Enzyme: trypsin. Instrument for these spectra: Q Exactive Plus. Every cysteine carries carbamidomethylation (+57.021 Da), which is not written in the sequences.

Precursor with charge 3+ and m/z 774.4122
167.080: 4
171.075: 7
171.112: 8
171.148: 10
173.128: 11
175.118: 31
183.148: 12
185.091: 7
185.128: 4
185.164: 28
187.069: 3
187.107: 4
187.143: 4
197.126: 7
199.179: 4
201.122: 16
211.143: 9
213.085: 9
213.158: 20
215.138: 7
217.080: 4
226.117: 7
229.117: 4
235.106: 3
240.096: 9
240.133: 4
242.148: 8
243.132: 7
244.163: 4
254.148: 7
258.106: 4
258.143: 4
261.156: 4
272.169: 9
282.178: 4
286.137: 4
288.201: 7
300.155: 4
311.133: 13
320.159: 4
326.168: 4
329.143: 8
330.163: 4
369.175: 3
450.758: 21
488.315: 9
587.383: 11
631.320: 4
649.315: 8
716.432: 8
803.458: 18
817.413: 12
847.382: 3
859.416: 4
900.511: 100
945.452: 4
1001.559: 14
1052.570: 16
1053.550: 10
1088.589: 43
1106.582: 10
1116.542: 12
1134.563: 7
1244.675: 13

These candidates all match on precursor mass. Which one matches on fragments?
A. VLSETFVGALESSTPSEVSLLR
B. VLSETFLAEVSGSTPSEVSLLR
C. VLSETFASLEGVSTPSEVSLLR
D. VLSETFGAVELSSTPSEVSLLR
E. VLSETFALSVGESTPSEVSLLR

It is C, VLSETFASLEGVSTPSEVSLLR.

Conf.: confident
Fragment annotation: y1 = 175.118 | y2 = 288.201 | y4 = 488.315 | y5 = 587.383 | y6 = 716.432 | y7 = 803.458 | y8 = 900.511 | y8(2+) = 450.758 | y9 = 1001.559 | y10 = 1088.589 | y12 = 1244.675 | b2 = 213.158 | b11 = 1134.563 | b3-H2O = 282.178 | b8-H2O = 817.413 | b11-H2O = 1116.542 | a2 = 185.164 | internal PS-H2O = 167.080 | internal LS-CO = 173.128 | internal PS = 185.091 | internal EG = 187.069 | internal VS = 187.107 | internal LS = 201.122 | internal LE-CO = 215.138 | internal SE = 217.080 | internal EV = 229.117 | internal LE = 243.132 | internal EGV = 286.137 | internal LEG = 300.155 | internal TFA = 320.159 | internal LSE = 330.163